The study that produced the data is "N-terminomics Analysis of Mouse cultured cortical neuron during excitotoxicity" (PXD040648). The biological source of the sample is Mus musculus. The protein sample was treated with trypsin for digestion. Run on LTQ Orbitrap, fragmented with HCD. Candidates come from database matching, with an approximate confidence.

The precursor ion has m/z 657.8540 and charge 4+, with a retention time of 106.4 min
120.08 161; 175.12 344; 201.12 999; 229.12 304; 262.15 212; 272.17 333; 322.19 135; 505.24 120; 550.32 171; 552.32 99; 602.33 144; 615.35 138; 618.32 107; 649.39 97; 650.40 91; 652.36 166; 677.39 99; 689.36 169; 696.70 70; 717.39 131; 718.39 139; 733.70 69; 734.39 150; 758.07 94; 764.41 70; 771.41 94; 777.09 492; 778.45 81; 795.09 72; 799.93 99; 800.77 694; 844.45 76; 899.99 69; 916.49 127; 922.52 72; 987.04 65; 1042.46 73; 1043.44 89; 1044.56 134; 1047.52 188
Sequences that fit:
1. DLAGALDEK(+28.03)ELIEK(+28.03)MNLSAIQDR 0.85
Mods: dimethylation on K9 and dimethylation on K14; Monoisotopic mass: 2627.3840 Da; Mass error: +1.1 ppm; Share of listed intensity explained: 62%; Organism: Mus musculus; Observed mass: 2627.387 Da
Peak assignments: 175.12 y1, 201.12 a2, 229.12 b2, 602.33 y5, 615.35 y15^3, 689.36 y6, 696.70 y17^3, 734.39 y18^3, 758.07 y19^3, 771.41 y13-NH3^2, 777.09 y20^3, 800.77 y21^3, 844.45 y14^2, 916.49 y8, 922.52 y15^2, 987.04 y16^2, 1044.56 y17^2, 1047.52 y9